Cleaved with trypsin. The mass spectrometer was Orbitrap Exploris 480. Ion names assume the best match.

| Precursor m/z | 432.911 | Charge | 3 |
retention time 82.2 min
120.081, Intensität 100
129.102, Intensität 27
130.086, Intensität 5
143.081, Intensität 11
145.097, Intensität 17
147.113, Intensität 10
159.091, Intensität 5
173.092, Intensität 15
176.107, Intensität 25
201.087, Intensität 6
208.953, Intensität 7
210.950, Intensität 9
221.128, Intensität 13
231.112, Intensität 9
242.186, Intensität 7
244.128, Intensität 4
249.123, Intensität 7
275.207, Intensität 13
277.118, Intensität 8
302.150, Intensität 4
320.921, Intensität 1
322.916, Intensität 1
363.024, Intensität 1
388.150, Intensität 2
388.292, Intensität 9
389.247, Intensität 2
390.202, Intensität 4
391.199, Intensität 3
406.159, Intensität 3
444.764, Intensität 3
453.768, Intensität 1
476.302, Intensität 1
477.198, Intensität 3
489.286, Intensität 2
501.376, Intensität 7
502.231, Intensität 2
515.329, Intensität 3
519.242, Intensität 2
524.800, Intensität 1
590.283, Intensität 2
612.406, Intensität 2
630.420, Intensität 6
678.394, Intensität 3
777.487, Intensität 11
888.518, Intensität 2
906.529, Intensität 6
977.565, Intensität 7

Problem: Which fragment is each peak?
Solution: 120.081 (imm(F)), 129.102 (y1-H2O), 130.086 (y1-NH3), 143.081 (int. AA), 145.097 (int. TA-CO), 147.113 (y1), 173.092 (int. TA), 201.087 (int. AE), 221.128 (a2), 231.112 (b2-H2O), 242.186 (int. LK), 244.128 (int. TAA), 249.123 (b2), 275.207 (y2), 277.118 (int. EF), 302.150 (b3-H2O), 388.150 (int. EFE-H2O), 388.292 (y3), 389.247 (y6 2+), 390.202 (int. FEI), 391.199 (b4), 406.159 (int. EFE), 444.764 (y7-H2O 2+), 453.768 (y7 2+), 477.198 (int. AEFE), 489.286 (y8 2+), 501.376 (y4), 502.231 (b5-H2O), 519.242 (int. EFEI), 524.800 (y9 2+), 612.406 (y5-H2O), 630.420 (y5), 777.487 (y6), 888.518 (y7-H2O), 906.529 (y7), 977.565 (y8)

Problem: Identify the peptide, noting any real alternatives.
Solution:
1. FTAAEFEILKK (prob. 99%)

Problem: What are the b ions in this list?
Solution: b2 and b4.

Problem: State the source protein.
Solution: Intraflagellar transport protein 52 homolog (IFT52, Q9Y366, Homo sapiens), residues 65 to 75.

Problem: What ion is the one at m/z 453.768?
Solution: Ion y7 2+ is the peak at m/z 453.768: the last 7 residues (EFEILKK), charge 2+.